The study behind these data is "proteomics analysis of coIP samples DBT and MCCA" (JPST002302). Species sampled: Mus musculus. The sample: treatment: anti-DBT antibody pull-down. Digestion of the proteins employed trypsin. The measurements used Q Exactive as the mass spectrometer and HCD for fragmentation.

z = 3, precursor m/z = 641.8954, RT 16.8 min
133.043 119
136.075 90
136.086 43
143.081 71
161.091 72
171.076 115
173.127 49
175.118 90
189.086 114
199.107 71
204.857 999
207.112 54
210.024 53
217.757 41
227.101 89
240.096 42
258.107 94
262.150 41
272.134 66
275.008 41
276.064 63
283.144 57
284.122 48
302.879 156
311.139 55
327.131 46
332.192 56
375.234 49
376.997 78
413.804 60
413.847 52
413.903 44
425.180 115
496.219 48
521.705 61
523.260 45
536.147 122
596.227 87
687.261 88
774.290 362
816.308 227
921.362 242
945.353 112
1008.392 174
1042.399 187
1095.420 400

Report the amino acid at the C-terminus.
R, that is, arginine.

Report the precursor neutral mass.
The neutral mass is 1922.664 Da, from (m/z − 1.00728) × 3.

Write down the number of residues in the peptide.
Number of residues: 15.

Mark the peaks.
175.118 is y1; 596.227 is y4; 816.308 is y6; 945.353 is y7; 1042.399 is y8; 521.705 is y8(2+); 276.064 is b2; 536.147 is b4; 133.043 is a1; 284.122 is internal PEG; 136.075 is imm(Y)

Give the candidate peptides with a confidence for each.
C[Carbamidomethyl]DMEVSC[Carbamidomethyl]PEGYTC[Carbamidomethyl]C[Carbamidomethyl]R [99%]

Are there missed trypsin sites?
Missed cleavages: none.